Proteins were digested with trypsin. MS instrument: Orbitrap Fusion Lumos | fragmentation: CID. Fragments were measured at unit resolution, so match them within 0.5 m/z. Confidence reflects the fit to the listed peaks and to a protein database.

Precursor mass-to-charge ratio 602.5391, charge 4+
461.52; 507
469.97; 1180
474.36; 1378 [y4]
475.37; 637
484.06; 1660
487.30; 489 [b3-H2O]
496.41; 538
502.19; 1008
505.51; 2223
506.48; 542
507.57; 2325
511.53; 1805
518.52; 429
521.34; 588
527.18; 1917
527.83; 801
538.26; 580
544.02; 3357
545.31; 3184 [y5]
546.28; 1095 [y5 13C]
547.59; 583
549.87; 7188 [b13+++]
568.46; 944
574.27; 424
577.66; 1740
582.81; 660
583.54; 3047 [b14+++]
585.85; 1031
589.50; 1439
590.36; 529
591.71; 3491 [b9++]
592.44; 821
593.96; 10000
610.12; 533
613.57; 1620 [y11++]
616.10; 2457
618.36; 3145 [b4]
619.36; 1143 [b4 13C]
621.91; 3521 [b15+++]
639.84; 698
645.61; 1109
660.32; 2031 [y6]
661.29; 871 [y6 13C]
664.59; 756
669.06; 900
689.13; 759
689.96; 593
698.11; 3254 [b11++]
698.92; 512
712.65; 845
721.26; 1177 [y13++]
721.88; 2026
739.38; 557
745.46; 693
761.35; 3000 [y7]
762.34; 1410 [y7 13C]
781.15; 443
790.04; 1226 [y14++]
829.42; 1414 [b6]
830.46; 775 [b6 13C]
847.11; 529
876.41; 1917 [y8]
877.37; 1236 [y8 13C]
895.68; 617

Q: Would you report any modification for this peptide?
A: Yes. Modification list: a TMT 6/10/11-plex tag on the N-terminus.

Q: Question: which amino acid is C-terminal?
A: R = arginine.

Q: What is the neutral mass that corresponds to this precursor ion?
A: 2406.127 Da, the result of (m/z minus 1.00728) times 4.

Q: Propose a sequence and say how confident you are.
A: [TMT6plex]-TSSLPNHSEPDHDTDAGLER
Chance of being right: 99%

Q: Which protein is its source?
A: Protein virilizer homolog (VIRMA, Q69YN4), residues 577 to 596.